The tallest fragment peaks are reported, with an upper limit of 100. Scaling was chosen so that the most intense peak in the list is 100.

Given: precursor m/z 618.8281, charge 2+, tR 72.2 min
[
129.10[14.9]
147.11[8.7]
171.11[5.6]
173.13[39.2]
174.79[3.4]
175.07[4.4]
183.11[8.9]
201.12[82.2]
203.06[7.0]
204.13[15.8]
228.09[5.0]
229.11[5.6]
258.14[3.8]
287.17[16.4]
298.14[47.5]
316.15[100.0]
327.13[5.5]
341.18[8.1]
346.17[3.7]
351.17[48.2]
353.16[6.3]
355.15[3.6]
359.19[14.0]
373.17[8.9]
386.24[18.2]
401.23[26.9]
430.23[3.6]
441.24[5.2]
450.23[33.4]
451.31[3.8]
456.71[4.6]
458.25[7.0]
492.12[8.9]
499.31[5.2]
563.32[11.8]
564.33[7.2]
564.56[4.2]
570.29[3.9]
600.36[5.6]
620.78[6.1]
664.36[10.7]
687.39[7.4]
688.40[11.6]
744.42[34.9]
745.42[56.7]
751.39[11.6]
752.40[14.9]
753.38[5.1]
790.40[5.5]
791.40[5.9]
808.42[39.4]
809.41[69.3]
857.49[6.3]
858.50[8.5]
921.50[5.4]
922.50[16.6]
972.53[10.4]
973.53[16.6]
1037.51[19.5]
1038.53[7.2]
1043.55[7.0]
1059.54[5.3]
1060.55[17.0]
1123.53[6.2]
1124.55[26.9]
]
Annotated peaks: 129.10 (y1-H2O) | 147.11 (y1) | 171.11 (internal-IG) | 173.13 (a2) | 175.07 (internal-SD-CO) | 183.11 (b2-H2O) | 201.12 (b2) | 203.06 (internal-SD) | 204.13 (y2) | 229.11 (internal-DI) | 258.14 (internal-IGS) | 287.17 (y3-CH4SO) | 298.14 (b3-H2O) | 316.15 (b3) | 351.17 (y3) | 359.19 (internal-IGST) | 373.17 (internal-SDIG) | 386.24 (y4-CH4SO) | 401.23 (internal-STIV) | 450.23 (y4) | 563.32 (y5) | 600.36 (y6-CH4SO) | 664.36 (y6) | 744.42 (y8-CH4SO) | 751.39 (y7) | 790.40 (y8-H2O) | 808.42 (y8) | 921.50 (y9) | 972.53 (y10-CH4SO)
Leading candidate: ISDIGSTIVM[+15.9949]GK
Probability correct: 99%
Not ruled out: none close
Modified residues: oxidation on M10 | Monoisotopic mass: 1235.6431 Da | Error: -1.2 ppm | Order not shown by the fragments: I1-S2

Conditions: Recorded for this sample: organism: Nicotiana benthamiana. Digest: trypsin. Instrument: Orbitrap Exploris 480; fragmentation: HCD.